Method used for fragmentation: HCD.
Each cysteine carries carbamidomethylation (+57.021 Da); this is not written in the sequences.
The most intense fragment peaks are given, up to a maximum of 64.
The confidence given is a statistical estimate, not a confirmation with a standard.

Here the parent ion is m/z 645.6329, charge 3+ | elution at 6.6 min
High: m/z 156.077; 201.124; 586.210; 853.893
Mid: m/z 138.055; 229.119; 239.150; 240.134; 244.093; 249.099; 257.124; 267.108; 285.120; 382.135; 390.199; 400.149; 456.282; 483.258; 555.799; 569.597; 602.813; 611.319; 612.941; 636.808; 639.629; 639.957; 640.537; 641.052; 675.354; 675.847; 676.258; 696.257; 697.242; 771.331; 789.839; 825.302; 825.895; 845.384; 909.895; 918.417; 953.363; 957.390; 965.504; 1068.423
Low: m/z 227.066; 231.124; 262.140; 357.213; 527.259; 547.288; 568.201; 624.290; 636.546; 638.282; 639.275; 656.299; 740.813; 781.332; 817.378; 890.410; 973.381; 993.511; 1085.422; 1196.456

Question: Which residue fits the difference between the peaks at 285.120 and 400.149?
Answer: The two peaks differ by 115.029; this matches aspartate (D), residue mass 115.027.

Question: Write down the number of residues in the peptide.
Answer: The peptide is 16 residues long.

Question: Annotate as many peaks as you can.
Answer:
156.077	y1
201.124	a2
229.119	b2
244.093	internal DQ
257.124	internal QQ
267.108	y2-H2O
285.120	y2
357.213	b3
382.135	y3-H2O
400.149	y3
456.282	b4
483.258	b8^2
547.288	b9^2
568.201	y5-H2O
569.597	y14^3
586.210	y5
602.813	b10-NH3^2
611.319	b10^2
639.629	parent-H2O^3
639.957	parent-NH3^3
675.354	b11^2
676.258	y11^2
696.257	y6-H2O
697.242	y6-NH3
781.332	y13-NH3^2
789.839	y13^2
817.378	b14-NH3^2
825.302	y7-NH3
825.895	b14^2
845.384	y14-NH3^2
853.893	y14^2
890.410	b15^2
909.895	y15-NH3^2
918.417	y15^2
953.363	y8-NH3
965.504	b8
1085.422	y9
1196.456	y10-H2O

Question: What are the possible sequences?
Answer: VEKVKHEDQQQGEDEH
Match confidence: 0.99
Close rivals: none close